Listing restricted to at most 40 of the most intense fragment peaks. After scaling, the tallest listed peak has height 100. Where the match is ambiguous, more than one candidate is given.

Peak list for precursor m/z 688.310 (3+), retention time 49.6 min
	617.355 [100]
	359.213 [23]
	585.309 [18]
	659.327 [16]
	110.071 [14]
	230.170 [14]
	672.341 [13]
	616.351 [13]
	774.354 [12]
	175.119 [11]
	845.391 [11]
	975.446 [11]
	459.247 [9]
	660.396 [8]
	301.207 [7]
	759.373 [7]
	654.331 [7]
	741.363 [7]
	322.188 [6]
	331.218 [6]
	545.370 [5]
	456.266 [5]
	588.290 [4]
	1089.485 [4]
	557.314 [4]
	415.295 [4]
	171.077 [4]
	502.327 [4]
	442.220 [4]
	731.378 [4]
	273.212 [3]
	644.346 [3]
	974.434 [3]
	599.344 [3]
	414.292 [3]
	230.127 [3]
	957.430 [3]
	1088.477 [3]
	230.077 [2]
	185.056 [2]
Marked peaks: 175.119 is y1+ +R; 322.188 is y2+ +F; 459.247 is y3+ +H; 230.127 is y3++; 588.290 is y4+ +E; 659.327 is y5+ +A; 774.354 is y6+ +D; 845.391 is y7+ +A; 974.434 is y8+ +E; 1088.477 is y9+ +N; 359.213 is b1+ +[TMT6plex]-E; 456.266 is b2+ +P; 585.309 is b3+ +E; 672.341 is b4+ +S; 759.373 is b5+ +S; 975.446 is b7+ +TD; 1089.485 is b8+ +N; 442.220 is y3-NH3+; 654.331 is b4-H2O+; 741.363 is b5-H2O+; 957.430 is b7-H2O+; 331.218 is a1+; 557.314 is a3+; 644.346 is a4+; 731.378 is a5+; 230.077 is internal-DN; 110.071 is H immonium; 230.170 is tag ion
Peptide: [TMT6plex]-EPESSTDNEADAEHFR, firm, 99%
Share of listed intensity explained: 59%
Cleavages seen: 14 of 15
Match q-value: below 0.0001
Taxon: Drosophila melanogaster
Stretches of unproven order: T6-D7

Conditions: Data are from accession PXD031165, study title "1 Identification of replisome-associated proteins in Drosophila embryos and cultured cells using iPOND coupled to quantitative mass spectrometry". Source species: Drosophila melanogaster. Sample conditions: extract: iPOND streptavidin pull-down of EdU-labelled nascent chromatin; multiplexed conditions: EdU pulse and thymidine chase replicates. Digestion: trypsin. Frag. method: HCD.